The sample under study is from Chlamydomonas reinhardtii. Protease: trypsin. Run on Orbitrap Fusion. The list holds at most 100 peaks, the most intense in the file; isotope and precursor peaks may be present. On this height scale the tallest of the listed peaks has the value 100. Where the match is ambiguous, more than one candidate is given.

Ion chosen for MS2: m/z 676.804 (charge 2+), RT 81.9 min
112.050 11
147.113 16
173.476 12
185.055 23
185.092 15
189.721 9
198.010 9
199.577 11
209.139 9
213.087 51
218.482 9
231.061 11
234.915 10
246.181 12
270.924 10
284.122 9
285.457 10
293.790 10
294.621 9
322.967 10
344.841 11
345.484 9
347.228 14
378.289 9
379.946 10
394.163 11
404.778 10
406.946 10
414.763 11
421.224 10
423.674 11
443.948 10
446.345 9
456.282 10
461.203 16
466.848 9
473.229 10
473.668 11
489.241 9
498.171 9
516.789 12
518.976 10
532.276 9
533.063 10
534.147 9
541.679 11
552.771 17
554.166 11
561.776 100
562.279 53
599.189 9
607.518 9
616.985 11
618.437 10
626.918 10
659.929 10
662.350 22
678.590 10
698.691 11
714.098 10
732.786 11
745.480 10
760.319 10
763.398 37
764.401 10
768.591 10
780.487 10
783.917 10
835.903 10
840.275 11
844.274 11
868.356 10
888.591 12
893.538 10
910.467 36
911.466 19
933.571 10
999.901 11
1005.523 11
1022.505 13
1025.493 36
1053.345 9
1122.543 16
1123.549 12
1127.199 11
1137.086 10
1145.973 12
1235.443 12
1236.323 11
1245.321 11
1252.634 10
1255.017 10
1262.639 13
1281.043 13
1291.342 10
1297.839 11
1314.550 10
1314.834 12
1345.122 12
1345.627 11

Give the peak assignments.
m/z 147.11: y1 +K
m/z 246.18: y2 +V
m/z 347.23: y3 +T
m/z 662.35: y5 +WE
m/z 763.40: y6 +T
m/z 910.47: y7 +F
m/z 1025.49: y8 +D
m/z 1122.54: y9 +P
m/z 561.78: y9 2+
m/z 231.06: b2 +DD
m/z 552.77: y9-H2O 2+
m/z 461.20: PDFT internal
m/z 562.28: y9 2+ 13C
m/z 764.40: y6 13C
m/z 911.47: y7 13C
m/z 1123.55: y9 13C

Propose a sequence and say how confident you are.
DDPDFTWETVK - 99%

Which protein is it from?
S-adenosylmethionine synthase (METM, A8HYU5), residues 377 to 387 (other genes whose proteins hold it: 1).

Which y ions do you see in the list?
y1, y2, y3, y5, y6, y7, y8 and y9.

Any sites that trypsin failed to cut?
No, none.